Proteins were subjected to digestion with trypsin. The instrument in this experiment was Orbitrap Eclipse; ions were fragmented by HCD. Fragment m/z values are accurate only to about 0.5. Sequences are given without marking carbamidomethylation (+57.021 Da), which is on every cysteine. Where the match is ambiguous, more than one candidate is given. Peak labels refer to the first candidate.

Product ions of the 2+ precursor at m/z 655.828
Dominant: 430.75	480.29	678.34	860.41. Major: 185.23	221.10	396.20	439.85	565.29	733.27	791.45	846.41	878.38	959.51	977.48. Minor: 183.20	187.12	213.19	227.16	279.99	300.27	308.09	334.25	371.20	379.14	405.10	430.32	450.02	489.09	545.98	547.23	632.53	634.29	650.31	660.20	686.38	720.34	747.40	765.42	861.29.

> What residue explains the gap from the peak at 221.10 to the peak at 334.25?
Spacing 113.15 -> leucine or isoleucine (L/I), residue mass 113.08.

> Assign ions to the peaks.
* 221.10 = y2
* 279.99 = a2
* 308.09 = b2
* 334.25 = y3
* 379.14 = b3
* 547.23 = b5-H2O
* 565.29 = b5
* 650.31 = a6
* 660.20 = b6-H2O
* 678.34 = b6
* 791.45 = b7
* 860.41 = b8-H2O
* 861.29 = b8-H2O 13C
* 878.38 = b8
* 959.51 = b9-H2O
* 977.48 = b9

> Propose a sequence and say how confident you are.
CFAADIISVLAM (99%)